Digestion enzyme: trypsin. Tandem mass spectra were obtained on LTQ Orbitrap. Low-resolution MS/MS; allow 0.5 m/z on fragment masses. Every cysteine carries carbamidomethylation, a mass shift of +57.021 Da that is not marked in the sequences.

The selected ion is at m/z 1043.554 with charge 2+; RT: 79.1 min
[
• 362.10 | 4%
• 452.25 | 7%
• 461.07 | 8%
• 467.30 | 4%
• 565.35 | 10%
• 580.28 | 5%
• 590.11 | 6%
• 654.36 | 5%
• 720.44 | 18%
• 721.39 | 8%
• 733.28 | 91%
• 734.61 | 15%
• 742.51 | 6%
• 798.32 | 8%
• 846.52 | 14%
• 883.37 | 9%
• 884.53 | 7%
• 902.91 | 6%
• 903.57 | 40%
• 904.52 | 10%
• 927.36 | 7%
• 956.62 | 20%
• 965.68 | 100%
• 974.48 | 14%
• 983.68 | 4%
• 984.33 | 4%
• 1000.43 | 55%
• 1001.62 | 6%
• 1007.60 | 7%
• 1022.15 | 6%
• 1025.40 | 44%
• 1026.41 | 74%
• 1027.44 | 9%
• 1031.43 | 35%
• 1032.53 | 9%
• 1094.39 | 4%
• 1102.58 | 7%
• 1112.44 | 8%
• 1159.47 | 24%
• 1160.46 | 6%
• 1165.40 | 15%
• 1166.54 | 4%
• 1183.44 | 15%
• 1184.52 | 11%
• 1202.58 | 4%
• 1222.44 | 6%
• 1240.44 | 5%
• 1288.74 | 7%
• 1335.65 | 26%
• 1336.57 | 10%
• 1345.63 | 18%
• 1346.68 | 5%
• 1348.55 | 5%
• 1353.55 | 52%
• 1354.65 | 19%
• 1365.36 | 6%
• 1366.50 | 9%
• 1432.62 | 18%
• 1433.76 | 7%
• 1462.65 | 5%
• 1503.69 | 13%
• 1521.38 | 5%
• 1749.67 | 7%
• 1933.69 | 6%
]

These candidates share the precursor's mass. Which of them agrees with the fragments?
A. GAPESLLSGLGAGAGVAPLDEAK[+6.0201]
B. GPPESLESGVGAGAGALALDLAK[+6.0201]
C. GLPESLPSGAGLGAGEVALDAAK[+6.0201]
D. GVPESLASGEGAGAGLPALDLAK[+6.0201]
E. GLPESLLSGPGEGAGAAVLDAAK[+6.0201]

D. How many b and y ions does each candidate match? 1 for A, 5 for B, 2 for C, 26 for D and 1 for E.

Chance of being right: 0.90
Identified fragments:
* 565.35 = y_5
* 580.28 = y_13(2+)
* 654.36 = b_7
* 733.28 = y_7
* 798.32 = b_9
* 846.52 = y_8
* 903.57 = y_9
* 904.52 = y_9 M+1
* 927.36 = b_10
* 956.62 = y_21-H2O(2+) or y_10-H2O
* 965.68 = y_21(2+)
* 974.48 = y_10
* 984.33 = b_11
* 1031.43 = y_11
* 1032.53 = y_11 M+1
* 1094.39 = b_13-H2O
* 1102.58 = y_12
* 1112.44 = b_13
* 1159.47 = y_13
* 1160.46 = y_13 M+1
* 1165.40 = b_14-H2O
* 1166.54 = b_14-H2O M+1
* 1183.44 = b_14
* 1184.52 = b_14 M+1
* 1222.44 = b_15-H2O
* 1240.44 = b_15
* 1288.74 = y_14
* 1335.65 = b_16-H2O
* 1336.57 = b_16-H2O M+1
* 1345.63 = y_15
* 1346.68 = y_15 M+1
* 1353.55 = b_16
* 1354.65 = b_16 M+1
* 1432.62 = y_16 or b_17-H2O
* 1503.69 = y_17
* 1749.67 = b_20
* 1933.69 = b_22